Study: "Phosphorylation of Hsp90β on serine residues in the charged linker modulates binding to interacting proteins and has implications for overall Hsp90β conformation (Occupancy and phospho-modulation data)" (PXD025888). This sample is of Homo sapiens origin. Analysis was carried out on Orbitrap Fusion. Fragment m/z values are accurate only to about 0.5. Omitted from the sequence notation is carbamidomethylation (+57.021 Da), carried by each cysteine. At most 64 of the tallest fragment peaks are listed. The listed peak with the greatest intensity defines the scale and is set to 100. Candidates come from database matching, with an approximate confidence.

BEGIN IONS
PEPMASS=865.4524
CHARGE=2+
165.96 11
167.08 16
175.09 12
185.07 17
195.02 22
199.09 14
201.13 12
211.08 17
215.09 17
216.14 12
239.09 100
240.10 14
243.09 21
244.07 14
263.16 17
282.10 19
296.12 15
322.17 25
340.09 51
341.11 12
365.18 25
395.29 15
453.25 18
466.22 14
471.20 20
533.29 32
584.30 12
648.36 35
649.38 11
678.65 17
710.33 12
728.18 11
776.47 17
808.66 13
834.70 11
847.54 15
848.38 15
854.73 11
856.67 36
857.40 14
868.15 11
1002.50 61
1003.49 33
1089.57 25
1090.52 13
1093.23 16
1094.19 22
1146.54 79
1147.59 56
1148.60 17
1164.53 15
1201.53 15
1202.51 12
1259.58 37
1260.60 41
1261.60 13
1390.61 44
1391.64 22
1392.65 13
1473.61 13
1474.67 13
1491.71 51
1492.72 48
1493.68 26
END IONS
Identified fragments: 167.08 y1-H2O, 185.07 y1, 211.08 a2, 239.09 b2, 282.10 y2, 322.17 b3-H2O, 340.09 b3, 395.29 y3, 453.25 y8++ or b4-H2O, 471.20 b4, 533.29 y5-H2O, 584.30 b5, 648.36 y6, 649.38 y6 isotope, 710.33 b7-H2O, 728.18 b7, 776.47 y7, 856.67 prec-H2O++, 1002.50 y9, 1003.49 y9 isotope, 1089.57 y10, 1090.52 y10 isotope, 1146.54 y11, 1147.59 y11 isotope, 1259.58 y12, 1390.61 y13, 1391.64 y13 isotope, 1491.71 y14, 1492.72 y14 isotope
Ranked matches:
1. THTMLGSPEQPGVIPR(+10) (99%)
Mods: a heavy SILAC label on R16 | Elemental formula: C68[13C]6H122N18[15N]4O23S | Monoisotopic mass: 1728.8857 Da | Precursor error: +2.7 ppm | Intensity explained: 63% | Organism: Homo sapiens | Residues the ladder does not order: T1-H2, P8-E9, P11-V13